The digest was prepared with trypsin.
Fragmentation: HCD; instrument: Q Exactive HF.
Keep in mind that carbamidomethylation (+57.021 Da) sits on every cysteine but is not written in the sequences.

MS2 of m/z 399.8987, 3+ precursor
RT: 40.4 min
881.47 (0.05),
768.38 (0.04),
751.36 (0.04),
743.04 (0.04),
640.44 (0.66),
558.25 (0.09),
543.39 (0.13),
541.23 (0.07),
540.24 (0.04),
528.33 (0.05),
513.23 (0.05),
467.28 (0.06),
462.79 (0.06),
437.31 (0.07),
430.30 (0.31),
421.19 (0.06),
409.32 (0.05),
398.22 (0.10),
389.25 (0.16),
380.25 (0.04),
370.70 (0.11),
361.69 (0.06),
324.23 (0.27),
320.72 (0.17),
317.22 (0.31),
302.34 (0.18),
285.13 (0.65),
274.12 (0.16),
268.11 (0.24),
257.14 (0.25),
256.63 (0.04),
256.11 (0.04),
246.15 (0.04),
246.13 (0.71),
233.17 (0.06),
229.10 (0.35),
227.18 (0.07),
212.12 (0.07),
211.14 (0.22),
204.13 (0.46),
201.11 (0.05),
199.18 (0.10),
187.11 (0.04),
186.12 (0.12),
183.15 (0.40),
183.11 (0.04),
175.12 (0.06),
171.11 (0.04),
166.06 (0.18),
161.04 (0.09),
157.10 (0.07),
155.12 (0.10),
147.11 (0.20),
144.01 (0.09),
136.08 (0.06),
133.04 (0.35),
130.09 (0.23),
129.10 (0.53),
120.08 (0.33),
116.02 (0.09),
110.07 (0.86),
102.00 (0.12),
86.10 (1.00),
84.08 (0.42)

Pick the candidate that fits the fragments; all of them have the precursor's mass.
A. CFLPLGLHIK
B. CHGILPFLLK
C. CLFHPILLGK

Candidate C, CLFHPILLGK.

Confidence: almost certain, 99%
Fragment matches:
L/I immonium 86.10
H immonium 110.07
a2 246.13
y6 640.44
int. FH 285.13
y1-H2O 129.10
y2 204.13
K-NH3 immonium 84.08
int. PI-CO 183.15
a1 133.04
F immonium 120.08
y3 317.22
y4 430.30
int. PIL 324.23
int. FH-CO 257.14
y1-NH3 130.09
int. PI 211.14
y1 147.11
y6^2 320.72
b2 274.12
y7^2 389.25
y5 543.39
y2-H2O 186.12
int. LFH 398.22
int. IL-CO 199.18
b4 558.25
int. IL 227.18
int. PILL 437.31
y8^2 462.79
b3 421.19
b7 881.47
b6 768.38
b4-H2O 540.24
y2-NH3 187.11
int. LG 171.11
b2-H2O 256.11